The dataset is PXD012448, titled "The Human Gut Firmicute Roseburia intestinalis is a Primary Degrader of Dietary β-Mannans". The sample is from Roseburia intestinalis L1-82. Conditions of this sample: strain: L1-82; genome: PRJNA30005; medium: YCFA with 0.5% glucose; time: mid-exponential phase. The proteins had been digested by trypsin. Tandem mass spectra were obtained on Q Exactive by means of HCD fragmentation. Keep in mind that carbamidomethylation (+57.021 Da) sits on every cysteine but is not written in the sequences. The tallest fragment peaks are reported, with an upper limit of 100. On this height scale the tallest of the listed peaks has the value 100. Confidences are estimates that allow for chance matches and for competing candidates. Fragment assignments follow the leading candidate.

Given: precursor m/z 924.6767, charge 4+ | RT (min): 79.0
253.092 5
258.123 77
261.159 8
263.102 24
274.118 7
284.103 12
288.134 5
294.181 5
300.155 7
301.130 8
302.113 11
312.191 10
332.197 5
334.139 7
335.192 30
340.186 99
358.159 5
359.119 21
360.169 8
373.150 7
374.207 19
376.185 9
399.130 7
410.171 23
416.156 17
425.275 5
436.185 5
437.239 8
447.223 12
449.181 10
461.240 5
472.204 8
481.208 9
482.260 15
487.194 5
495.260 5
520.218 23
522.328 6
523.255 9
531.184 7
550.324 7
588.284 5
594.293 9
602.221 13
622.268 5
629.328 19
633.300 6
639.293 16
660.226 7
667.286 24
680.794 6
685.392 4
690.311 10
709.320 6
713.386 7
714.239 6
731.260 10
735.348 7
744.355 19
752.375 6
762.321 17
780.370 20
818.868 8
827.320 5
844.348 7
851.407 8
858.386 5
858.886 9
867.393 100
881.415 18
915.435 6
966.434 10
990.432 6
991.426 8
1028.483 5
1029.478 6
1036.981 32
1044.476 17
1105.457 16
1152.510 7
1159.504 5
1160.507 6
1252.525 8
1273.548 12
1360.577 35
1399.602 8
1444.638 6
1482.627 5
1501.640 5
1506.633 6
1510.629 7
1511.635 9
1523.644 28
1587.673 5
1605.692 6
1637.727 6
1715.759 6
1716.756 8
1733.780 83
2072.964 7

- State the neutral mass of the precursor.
  By the relation M = (m/z − 1.00728) × 4, M is 3694.678 Da.

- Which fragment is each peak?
    253.09 int(HD)
  258.12 b2
  261.16 int(FI)
  263.10 int(FD)
  274.12 int(DW-CO)
  300.16 int(IAD)
  301.13 int(WN)
  302.11 int(DW)
  332.20 int(FIA)
  335.19 y3
  340.19 int(ELP)
  358.16 int(DEL)
  359.12 int(NDE)
  373.15 int(ADW)
  374.21 int(PLY)
  376.19 int(DFI)
  410.17 int(FDF)
  416.16 int(DWN)
  437.24 int(PEIP)
  447.22 int(DFIA)
  449.18 int(WFD)
  461.24 int(PLYS)
  472.20 int(NDEL)
  482.26 y4
  487.19 int(ADWN)
  520.22 b4
  523.26 int(FDFI)
  531.18 int(DWND)
  550.32 int(PEIPL)
  629.33 y5
  639.29 a5
  667.29 b5
  680.79 y11²⁺
  690.31 int(PLYSND)
  713.39 int(PEIPLY)
  744.36 y6
  752.38 a6
  762.32 y12²⁺
  780.37 b6
  818.87 y13²⁺
  851.41 b7
  858.39 y14-H2O²⁺
  858.89 y14-NH3²⁺
  867.39 y14²⁺
  881.42 y7
  966.43 b8
  1036.98 y17²⁺
  1044.48 y8
  1152.51 b9
  1159.50 y9
  1160.51 y9 isotope
  1273.55 y10
  1360.58 y11
  1482.63 a12
  1510.63 b12
  1511.64 b12 isotope
  1523.64 y12
  1605.69 b13-H2O
  1637.73 y27-NH3²⁺
  1715.76 y14-H2O
  1716.76 y14-NH3
  1733.78 y14
  2072.96 y17

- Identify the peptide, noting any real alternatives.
  AWFDFIADWNDELPEIPLYSNDYHDFFTSK
How sure: almost certain, 99%

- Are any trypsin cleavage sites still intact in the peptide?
  No site was missed.

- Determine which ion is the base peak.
  The annotation at m/z 867.393 is y14²⁺, which stands for the last 14 residues (PLYSNDYHDFFTSK), charge 2+.

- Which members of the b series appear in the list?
  b2, b4, b5, b6, b7, b8, b9 and b12.

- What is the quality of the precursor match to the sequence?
  Since the calculated m/z is 924.6715, the error works out to +5.6 ppm.